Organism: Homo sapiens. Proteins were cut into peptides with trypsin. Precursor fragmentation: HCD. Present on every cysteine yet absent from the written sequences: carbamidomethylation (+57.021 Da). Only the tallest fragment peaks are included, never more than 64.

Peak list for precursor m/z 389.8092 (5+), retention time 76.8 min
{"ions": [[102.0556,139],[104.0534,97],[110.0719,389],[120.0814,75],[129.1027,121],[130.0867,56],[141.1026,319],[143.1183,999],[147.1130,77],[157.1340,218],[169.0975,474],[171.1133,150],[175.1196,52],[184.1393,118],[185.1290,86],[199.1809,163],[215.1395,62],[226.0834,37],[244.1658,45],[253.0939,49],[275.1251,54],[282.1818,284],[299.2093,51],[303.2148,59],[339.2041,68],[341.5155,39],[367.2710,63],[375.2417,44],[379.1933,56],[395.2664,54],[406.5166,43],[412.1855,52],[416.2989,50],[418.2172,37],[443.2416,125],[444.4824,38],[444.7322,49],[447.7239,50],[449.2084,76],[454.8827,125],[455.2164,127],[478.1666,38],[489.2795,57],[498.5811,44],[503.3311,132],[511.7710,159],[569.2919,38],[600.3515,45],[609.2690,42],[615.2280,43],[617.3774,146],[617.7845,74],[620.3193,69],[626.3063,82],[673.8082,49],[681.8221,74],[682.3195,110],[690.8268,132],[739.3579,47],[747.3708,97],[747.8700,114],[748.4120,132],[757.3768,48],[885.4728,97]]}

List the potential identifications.
GIPALIENDHHMNSIRK
Confidence: confident
Close rivals: -

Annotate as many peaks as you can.
143.1183 → a2
169.0975 → int PA
110.0719 → imm(H)
141.1026 → int PA-CO
282.1818 → int IPA
157.1340 → int AL-CO
511.7710 → y8^2
171.1133 → b2
617.3774 → y5
102.0556 → imm(E)
503.3311 → y4
748.4120 → y6
690.8268 → y11^2
443.2416 → y7^2
129.1027 → y1-H2O
747.8700 → y12^2 13C
682.3195 → y11-NH3^2
104.0534 → imm(M)
747.3708 → y12^2
885.4728 → y7
185.1290 → int AL
626.3063 → y10^2
147.1130 → y1
681.8221 → y11-H2O^2
339.2041 → b4
303.2148 → y2
130.0867 → y1-NH3
275.1251 → int HH
395.2664 → int IPAL
416.2989 → y3
253.0939 → int DH
600.3515 → y5-NH3
498.5811 → y12^3
341.5155 → y8^3

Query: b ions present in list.
b2 and b4.

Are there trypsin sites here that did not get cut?
The count is 1, after R16.

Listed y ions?
y1, y2, y3, y4, y5, y6, y7, y8, y10, y11 and y12.